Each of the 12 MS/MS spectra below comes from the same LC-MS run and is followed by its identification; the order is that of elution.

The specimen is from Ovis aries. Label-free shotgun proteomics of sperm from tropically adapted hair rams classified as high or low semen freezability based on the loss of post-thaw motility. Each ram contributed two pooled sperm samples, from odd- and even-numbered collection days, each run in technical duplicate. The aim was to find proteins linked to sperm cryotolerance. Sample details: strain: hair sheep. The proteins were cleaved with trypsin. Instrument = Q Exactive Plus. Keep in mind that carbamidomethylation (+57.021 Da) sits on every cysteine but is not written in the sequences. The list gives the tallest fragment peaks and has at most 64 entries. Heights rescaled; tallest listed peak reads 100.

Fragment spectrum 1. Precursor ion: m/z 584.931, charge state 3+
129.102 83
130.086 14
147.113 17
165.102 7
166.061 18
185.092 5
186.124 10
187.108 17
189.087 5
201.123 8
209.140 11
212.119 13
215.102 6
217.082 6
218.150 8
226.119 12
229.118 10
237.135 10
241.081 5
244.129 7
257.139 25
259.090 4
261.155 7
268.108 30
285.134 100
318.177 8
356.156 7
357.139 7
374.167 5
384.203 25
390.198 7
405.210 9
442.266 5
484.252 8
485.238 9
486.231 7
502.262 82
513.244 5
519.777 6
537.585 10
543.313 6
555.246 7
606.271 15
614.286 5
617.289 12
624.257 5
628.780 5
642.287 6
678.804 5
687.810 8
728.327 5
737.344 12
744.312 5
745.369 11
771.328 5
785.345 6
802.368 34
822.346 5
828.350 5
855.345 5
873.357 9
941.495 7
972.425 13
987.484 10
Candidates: {"KDVVSTDADSESEGDAK": 0.90}
Modifications: none; Formula: C69H113N19O34; Calculated mass: 1751.7697 Da; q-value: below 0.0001
Fragment matches: 129.102 -> y1-H2O | 147.113 -> y1 | 606.271 -> y6 | 130.086 -> y1-NH3 | 226.119 -> b2-H2O | 745.369 -> b7 | 201.123 -> y2-NH3 | 218.150 -> y2 | 390.198 -> y4 | 244.129 -> b2 | 822.346 -> y8 | 442.266 -> b4

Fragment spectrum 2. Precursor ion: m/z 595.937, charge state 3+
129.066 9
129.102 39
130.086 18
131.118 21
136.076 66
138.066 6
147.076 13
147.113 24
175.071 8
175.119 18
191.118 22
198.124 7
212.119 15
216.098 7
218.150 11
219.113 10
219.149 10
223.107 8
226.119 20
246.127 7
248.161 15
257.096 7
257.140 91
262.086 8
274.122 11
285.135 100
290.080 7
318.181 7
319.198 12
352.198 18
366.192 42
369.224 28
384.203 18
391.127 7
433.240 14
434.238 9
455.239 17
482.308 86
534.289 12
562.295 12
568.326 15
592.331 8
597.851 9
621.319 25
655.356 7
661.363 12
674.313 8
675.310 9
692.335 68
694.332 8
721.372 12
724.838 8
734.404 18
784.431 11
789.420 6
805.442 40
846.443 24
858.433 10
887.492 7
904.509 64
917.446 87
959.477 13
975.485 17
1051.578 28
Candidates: {"SSYTCEVTHEGSTVTK": 0.90}
Modifications: only the fixed ones; Formula: C73H116N20O30S; Calculated mass: 1784.7887 Da; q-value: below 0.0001
Fragment matches: 136.076 -> immonium Y | 129.102 -> y1-H2O | 147.113 -> y1 | 130.086 -> y1-NH3 | 248.161 -> y2 | 959.477 -> y9 | 147.076 -> a2 | 721.372 -> y7 | 858.433 -> y8 | 724.838 -> y13++ | 592.331 -> y6 | 674.313 -> y12++ | 175.071 -> b2
Likely interfering peptide: HFVALSTNTAK/2 at m/z 594.82, with 218.150 -> y2 | 285.135 -> b2 | 319.198 -> y3 | 384.203 -> b3 | 433.240 -> y4 | 455.239 -> b4 | 534.289 -> y5 | 568.326 -> b5 | 621.319 -> y6 | 655.356 -> b6 | 734.404 -> y7 | 805.442 -> y8 | 904.509 -> y9 | 1051.578 -> y10

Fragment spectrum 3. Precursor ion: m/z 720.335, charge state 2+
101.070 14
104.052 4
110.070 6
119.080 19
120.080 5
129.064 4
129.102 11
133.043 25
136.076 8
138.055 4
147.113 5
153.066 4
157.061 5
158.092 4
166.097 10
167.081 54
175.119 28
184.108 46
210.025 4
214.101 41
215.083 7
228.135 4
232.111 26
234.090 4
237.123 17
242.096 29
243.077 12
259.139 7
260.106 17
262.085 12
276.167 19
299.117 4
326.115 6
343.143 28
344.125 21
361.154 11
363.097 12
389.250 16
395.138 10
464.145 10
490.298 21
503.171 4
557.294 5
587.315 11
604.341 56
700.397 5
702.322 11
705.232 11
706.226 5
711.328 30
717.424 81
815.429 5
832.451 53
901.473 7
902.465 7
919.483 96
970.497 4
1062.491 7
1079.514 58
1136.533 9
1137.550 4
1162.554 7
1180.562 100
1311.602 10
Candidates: {"QMTCSDINTLTR": 0.99}
Modifications: only the fixed ones; Formula: C56H98N18O22S2; Calculated mass: 1438.6544 Da; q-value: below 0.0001; Organism: Ovis aries
Fragment matches: 1180.562 -> y10 | 919.483 -> y8 | 717.424 -> y6 | 1079.514 -> y9 | 604.341 -> y5 | 832.451 -> y7 | 711.328 -> precursor-H2O++ | 242.096 -> b2-H2O | 343.143 -> b3-H2O | 175.119 -> y1 | 232.111 -> a2 | 133.043 -> immonium C(cam) | 490.298 -> y4 | 344.125 -> b3-NH3 | 276.167 -> y2 | 260.106 -> b2 | 389.250 -> y3 | 101.070 -> a1 | 243.077 -> b2-NH3 | 363.097 -> internal-CSD | 262.085 -> internal-TC | 361.154 -> b3 | 705.232 -> b6-H2O | 587.315 -> y5-NH3 | 464.145 -> internal-TCSD | 1311.602 -> y11 | 259.139 -> y2-NH3 | 901.473 -> y8-H2O | 902.465 -> y8-NH3 | 1062.491 -> y9-NH3 | 1162.554 -> y10-H2O | 700.397 -> y6-NH3 | 815.429 -> y7-NH3 | 104.052 -> immonium M | 158.092 -> y1-NH3 | 234.090 -> internal-TC-CO | 503.171 -> b4-H2O | 228.135 -> internal-IN

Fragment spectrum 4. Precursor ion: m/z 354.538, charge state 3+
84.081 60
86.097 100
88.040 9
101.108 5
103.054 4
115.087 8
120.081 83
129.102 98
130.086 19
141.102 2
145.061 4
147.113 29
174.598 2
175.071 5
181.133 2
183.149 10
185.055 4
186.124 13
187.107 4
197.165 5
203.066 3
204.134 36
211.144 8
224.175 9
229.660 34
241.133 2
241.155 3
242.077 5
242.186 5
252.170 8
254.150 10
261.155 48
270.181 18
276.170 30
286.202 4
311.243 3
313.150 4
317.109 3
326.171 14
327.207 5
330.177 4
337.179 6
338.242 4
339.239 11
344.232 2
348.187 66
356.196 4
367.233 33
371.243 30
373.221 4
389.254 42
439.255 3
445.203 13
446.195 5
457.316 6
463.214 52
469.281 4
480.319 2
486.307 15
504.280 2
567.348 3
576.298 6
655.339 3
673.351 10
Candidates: {"FKLPLDSGGK": 0.99}
Modifications: none; Formula: C49H80N12O14; Calculated mass: 1060.5917 Da; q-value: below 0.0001
Fragment matches: 86.097 -> immonium L/I | 129.102 -> y1-H2O | 120.081 -> immonium F | 348.187 -> y4 | 84.081 -> immonium K-NH3 | 463.214 -> y5 | 261.155 -> y3 | 389.254 -> b3 | 204.134 -> y2 | 276.170 -> b2 | 371.243 -> b3-H2O | 147.113 -> y1 | 130.086 -> y1-NH3 | 486.307 -> b4 | 326.171 -> internal-PLD | 186.124 -> b3-H2O++ | 445.203 -> y5-H2O | 339.239 -> internal-KLP | 183.149 -> internal-LP-CO | 673.351 -> y7 | 88.040 -> immonium D | 211.144 -> internal-LP | 576.298 -> y6 | 337.179 -> y7++ | 175.071 -> internal-DS-CO | 242.186 -> internal-KL | 101.108 -> immonium K | 330.177 -> y4-H2O | 187.107 -> y2-NH3 | 185.055 -> internal-DS-H2O | 469.281 -> b4-NH3 | 145.061 -> internal-SG | 439.255 -> internal-LPLD | 655.339 -> y7-H2O | 203.066 -> internal-DS | 317.109 -> internal-DSGG | 174.598 -> y4++

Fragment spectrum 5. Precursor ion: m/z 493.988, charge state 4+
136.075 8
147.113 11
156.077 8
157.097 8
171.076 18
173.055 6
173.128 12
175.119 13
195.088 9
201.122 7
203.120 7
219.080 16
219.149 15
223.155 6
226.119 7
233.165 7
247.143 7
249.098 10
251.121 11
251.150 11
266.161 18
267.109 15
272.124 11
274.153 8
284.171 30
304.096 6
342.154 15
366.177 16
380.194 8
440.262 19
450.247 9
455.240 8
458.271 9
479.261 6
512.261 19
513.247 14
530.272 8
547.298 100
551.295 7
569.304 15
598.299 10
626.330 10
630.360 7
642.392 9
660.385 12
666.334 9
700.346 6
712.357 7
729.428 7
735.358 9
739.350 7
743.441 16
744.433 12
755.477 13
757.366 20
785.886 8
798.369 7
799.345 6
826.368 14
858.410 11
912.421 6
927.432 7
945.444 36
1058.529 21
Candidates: {"VGDMFVEHLSTGMEGVHK": 0.99}
Modifications: none; Formula: C85H133N23O27S2; Calculated mass: 1971.9183 Da; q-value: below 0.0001
Fragment matches: 945.444 -> y9 | 284.171 -> y2 | 1058.529 -> y10 | 757.366 -> y7 | 440.262 -> y4 | 266.161 -> y2-H2O | 366.177 -> internal-VEH | 569.304 -> y5 | 513.247 -> internal-FVEH | 858.410 -> y8 | 147.113 -> y1 | 272.124 -> b3 | 598.299 -> y11++ | 157.097 -> b2 | 380.194 -> internal-EHL | 785.886 -> y14++ | 927.432 -> y9-H2O | 551.295 -> y5-H2O | 712.357 -> y13++ | 739.350 -> y7-H2O | 304.096 -> internal-GDM | 479.261 -> internal-VEHL | 700.346 -> y6

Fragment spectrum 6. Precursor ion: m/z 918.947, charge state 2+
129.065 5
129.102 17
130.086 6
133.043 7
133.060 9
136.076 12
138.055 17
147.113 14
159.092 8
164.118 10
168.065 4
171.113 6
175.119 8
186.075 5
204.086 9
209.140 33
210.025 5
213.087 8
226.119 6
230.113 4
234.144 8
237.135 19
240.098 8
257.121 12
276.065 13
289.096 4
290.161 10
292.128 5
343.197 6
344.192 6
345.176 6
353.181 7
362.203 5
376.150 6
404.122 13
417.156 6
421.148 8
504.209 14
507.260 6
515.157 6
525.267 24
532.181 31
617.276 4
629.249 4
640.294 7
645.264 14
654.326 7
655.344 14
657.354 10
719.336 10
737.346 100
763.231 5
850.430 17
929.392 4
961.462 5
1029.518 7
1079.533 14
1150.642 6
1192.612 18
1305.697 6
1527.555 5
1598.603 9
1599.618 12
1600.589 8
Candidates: {"DCQQILTQIPDYQSK": 0.99}
Modifications: only the fixed ones; Formula: C78H125N21O28S; Calculated mass: 1835.8724 Da; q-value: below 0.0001; Organism: Ovis aries
Fragment matches: 737.346 -> y6 | 532.181 -> b4 | 525.267 -> y4 | 1192.612 -> y10 | 129.102 -> y1-H2O | 850.430 -> y7 | 645.264 -> b5 | 1079.533 -> y9 | 504.209 -> internal-PDYQ | 147.113 -> y1 | 276.065 -> b2 | 404.122 -> b3 | 136.076 -> immonium Y | 719.336 -> y6-H2O | 234.144 -> y2 | 213.087 -> internal-PD | 133.043 -> immonium C(cam) | 640.294 -> y5 | 345.176 -> y3-NH3 | 343.197 -> internal-LTQ | 515.157 -> b4-NH3 | 130.086 -> y1-NH3 | 417.156 -> internal-CQQ | 507.260 -> y4-H2O | 344.192 -> y3-H2O | 1305.697 -> y11 | 376.150 -> internal-PDY | 961.462 -> y8-NH3 | 362.203 -> y3 | 292.128 -> internal-YQ | 230.113 -> internal-TQ | 289.096 -> internal-CQ

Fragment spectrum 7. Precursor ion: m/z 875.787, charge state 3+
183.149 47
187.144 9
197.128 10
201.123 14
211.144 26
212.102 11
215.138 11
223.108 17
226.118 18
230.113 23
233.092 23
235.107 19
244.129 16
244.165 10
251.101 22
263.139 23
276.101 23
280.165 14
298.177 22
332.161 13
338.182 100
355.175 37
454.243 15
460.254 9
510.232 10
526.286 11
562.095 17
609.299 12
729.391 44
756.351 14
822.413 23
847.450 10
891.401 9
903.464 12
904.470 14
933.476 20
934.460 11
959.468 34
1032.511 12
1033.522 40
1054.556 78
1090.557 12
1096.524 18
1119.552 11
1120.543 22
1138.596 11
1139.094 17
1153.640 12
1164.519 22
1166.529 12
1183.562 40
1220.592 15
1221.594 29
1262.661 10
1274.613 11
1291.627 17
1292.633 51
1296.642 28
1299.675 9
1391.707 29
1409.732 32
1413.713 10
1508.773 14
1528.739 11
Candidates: {"YSVPLSIDGNAVLLSHHNVVGDYR": 0.99}
Modifications: none; Formula: C117H181N33O36; Calculated mass: 2624.3347 Da; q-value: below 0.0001; Organism: Ovis aries
Fragment matches: 338.182 -> y2 | 1183.562 -> y10 | 1033.522 -> y19++ | 959.468 -> y8 | 1409.732 -> y12 | 1391.707 -> y12-H2O | 1296.642 -> y11 | 822.413 -> y7 | 233.092 -> b2-H2O | 298.177 -> internal-PLS | 251.101 -> b2 | 933.476 -> y17++ | 1096.524 -> y9 | 1139.094 -> y21++ isotope | 223.108 -> a2 | 280.165 -> internal-PLS-H2O | 1508.773 -> y13 | 332.161 -> b3-H2O | 1166.529 -> y10-NH3 | 609.299 -> y5 | 526.286 -> internal-PLSID | 1138.596 -> y21++ | 847.450 -> y15++ | 510.232 -> y4

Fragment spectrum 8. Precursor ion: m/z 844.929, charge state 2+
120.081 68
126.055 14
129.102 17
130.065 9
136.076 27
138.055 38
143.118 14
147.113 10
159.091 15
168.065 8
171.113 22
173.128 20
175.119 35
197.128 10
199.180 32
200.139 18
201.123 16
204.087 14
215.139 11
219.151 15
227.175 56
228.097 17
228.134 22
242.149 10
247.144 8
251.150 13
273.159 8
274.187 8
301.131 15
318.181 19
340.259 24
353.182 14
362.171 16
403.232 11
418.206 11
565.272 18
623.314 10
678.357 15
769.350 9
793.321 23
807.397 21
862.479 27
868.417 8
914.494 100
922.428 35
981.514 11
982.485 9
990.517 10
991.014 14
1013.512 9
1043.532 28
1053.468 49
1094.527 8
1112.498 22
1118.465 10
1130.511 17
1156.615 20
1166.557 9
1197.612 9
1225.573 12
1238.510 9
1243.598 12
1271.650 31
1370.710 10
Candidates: {"LHSGIDFGDTSIINLS": 0.90}
Modifications: none; Formula: C74H117N19O26; Calculated mass: 1687.8417 Da; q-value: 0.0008
Fragment matches: 120.081 -> immonium F | 1112.498 -> b11-H2O | 1130.511 -> b11 | 201.123 -> y2-H2O | 251.150 -> b2 | 1243.598 -> b12 | 1225.573 -> b12-H2O | 623.314 -> b6

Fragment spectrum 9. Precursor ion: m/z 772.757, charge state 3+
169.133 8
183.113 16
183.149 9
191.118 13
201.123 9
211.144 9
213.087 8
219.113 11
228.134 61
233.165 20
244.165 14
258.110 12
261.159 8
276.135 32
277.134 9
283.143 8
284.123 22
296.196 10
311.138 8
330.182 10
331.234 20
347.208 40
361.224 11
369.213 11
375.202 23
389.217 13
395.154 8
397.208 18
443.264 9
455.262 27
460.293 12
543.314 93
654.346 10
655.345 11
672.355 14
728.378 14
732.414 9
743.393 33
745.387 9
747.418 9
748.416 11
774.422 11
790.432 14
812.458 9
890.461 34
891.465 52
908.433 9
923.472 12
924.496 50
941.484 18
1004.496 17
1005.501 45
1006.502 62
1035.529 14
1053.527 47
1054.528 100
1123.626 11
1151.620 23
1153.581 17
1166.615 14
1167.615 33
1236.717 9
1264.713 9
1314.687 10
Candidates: {"LRDPVSWSPLIQPVCLPNPK": 0.90}
Modifications: only the fixed ones; Formula: C106H170N28O28S; Calculated mass: 2315.2460 Da; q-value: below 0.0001
Fragment matches: 228.134 -> y4++ | 924.496 -> y8 | 455.262 -> y4 | 1151.620 -> b10 | 941.484 -> b8 | 728.378 -> y6 | 244.165 -> y2 | 1035.529 -> y9-NH3 | 923.472 -> b8-H2O | 1123.626 -> a10 | 1264.713 -> b11 | 1236.717 -> a11

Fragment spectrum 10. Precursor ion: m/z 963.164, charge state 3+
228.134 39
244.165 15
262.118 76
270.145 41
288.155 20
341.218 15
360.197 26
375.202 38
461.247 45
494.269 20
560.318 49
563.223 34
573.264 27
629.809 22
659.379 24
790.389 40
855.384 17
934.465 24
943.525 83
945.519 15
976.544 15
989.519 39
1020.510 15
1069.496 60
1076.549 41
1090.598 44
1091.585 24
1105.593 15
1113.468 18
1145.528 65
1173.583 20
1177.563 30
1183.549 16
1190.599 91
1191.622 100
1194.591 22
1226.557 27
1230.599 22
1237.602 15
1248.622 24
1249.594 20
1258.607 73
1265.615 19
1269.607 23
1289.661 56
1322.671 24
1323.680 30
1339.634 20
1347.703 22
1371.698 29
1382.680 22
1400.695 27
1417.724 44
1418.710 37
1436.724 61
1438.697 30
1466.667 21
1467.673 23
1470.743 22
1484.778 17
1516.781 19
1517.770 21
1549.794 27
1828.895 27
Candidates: {"LYAHGFTPEELLVQVNSGCLVVTGQR": 0.99}
Modifications: only the fixed ones; Formula: C128H203N35O39S; Calculated mass: 2886.4698 Da; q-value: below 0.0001; Organism: Ovis aries
Fragment matches: 1190.599 -> y11 | 1258.607 -> b11 | 1145.528 -> b10 | 1289.661 -> y12 | 560.318 -> y5 | 461.247 -> y4 | 1417.724 -> y13 | 1076.549 -> y10 | 790.389 -> b7 | 989.519 -> y9 | 1371.698 -> b12 | 573.264 -> b10++ | 1400.695 -> y13-NH3 | 360.197 -> y3 | 659.379 -> y6 | 629.809 -> b11++ | 1470.743 -> b13 | 1173.583 -> y11-NH3 | 1516.781 -> y14 | 341.218 -> internal-LVQ
Likely interfering peptide: FNIINMTFPTESQIIR/2 at m/z 962.50, with 262.118 -> b2 | 375.202 -> b3 | 943.525 -> y8 | 1322.671 -> y11 | 1436.724 -> y12 | 1549.794 -> y13

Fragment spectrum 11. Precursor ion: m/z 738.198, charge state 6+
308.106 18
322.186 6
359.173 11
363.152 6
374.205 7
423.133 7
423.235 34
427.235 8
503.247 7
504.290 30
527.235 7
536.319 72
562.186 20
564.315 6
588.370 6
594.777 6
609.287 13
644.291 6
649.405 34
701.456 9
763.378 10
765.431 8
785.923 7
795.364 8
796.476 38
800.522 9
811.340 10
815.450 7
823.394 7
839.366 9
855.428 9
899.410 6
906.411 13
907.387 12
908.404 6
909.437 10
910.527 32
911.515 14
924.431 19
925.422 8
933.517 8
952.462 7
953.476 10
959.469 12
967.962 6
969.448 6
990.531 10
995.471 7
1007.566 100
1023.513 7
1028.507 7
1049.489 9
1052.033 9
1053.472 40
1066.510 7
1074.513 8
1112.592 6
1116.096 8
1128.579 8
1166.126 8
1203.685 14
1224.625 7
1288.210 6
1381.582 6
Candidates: {"FCDKPYLEYASCTNTMIVKYTRMPNHPVPNFLLTFR": 0.90}
Modifications: only the fixed ones; Formula: C201H303N51O54S4; Calculated mass: 4423.1414 Da; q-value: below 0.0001; Organism: Ovis aries
Fragment matches: 1007.566 -> y8 | 536.319 -> y4 | 1053.472 -> b8 | 796.476 -> y6 | 649.405 -> y5 | 423.235 -> y3 | 910.527 -> y7 | 504.290 -> y8++ | 924.431 -> b7 | 308.106 -> b2 | 1203.685 -> y10 | 906.411 -> b7-H2O | 907.387 -> b7-NH3 | 359.173 -> internal-PNF | 990.531 -> y8-NH3 | 811.340 -> b6 | 1052.033 -> y17++ | 1074.513 -> b26+++ | 1116.096 -> y18++ | 423.133 -> b3 | 503.247 -> internal-PYLE | 374.205 -> internal-PYL | 527.235 -> b8++ | 644.291 -> b10++ | 322.186 -> y2

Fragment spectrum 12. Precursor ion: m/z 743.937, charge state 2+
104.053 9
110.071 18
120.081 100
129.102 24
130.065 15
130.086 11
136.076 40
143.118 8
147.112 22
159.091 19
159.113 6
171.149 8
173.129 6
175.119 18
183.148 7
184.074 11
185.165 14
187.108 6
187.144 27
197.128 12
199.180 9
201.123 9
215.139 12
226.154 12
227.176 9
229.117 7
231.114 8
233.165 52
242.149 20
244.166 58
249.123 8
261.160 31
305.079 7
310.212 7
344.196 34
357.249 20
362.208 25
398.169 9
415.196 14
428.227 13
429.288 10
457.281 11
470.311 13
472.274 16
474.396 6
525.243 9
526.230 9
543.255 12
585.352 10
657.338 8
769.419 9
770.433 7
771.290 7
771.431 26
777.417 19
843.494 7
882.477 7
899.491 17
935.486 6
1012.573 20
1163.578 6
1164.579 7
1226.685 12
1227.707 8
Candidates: {"IFTLLQWLDLPK": 0.99}
Modifications: none; Formula: C74H115N15O17; Calculated mass: 1485.8595 Da; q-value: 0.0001
Fragment matches: 120.081 -> immonium F | 244.166 -> y2 | 233.165 -> a2 | 344.196 -> b3-H2O | 261.160 -> b2 | 187.144 -> internal-TL-CO | 771.431 -> y6 | 362.208 -> b3 | 129.102 -> y1-H2O | 147.112 -> y1 | 1012.573 -> y8 | 242.149 -> internal-LQ | 357.249 -> y3 | 159.091 -> immonium W | 899.491 -> y7 | 472.274 -> y4 | 415.196 -> internal-WLD | 428.227 -> internal-LQW | 215.139 -> internal-TL | 197.128 -> internal-TL-H2O | 543.255 -> internal-QWLD | 226.154 -> y2-H2O | 1226.685 -> b10-NH3 | 457.281 -> b4-H2O | 130.086 -> y1-NH3 | 585.352 -> y5 | 199.180 -> internal-LL-CO | 201.123 -> internal-LD-CO | 227.176 -> internal-LL | 249.123 -> internal-FT | 882.477 -> y7-NH3 | 229.117 -> internal-LD